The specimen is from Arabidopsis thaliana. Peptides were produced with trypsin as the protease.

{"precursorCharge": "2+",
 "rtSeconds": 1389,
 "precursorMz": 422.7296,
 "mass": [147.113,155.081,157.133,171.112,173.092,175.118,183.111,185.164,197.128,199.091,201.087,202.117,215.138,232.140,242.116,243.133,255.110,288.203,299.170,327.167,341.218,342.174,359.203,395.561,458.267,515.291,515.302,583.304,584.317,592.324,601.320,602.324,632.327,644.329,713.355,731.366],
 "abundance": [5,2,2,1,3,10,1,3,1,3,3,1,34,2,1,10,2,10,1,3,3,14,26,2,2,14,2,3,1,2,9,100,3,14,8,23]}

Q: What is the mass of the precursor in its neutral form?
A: Applying (m/z − 1.00728) × 2 yields 843.445 Da.

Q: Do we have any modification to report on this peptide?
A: No, none to report.

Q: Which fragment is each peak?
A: {"y1 +R": 175.12, "y3 +PS": 359.20, "y4 +V": 458.27, "y5 +G": 515.29, "y6 +S": 602.32, "y7 +E": 731.37, "b2 +LE": 243.13, "b6": 583.30, "y3-NH3": 342.17, "y6-H2O": 584.32, "y7-H2O": 713.36, "a2": 215.14, "internal VP": 197.13}

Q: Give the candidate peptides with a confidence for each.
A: {"LESGVPSR": "99%"}

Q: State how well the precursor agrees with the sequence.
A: Calculated m/z 422.7298 implies an error of -0.5 ppm.

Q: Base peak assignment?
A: m/z 602.324 is assigned as y6, that is, the last 6 residues (SGVPSR), charge 1+.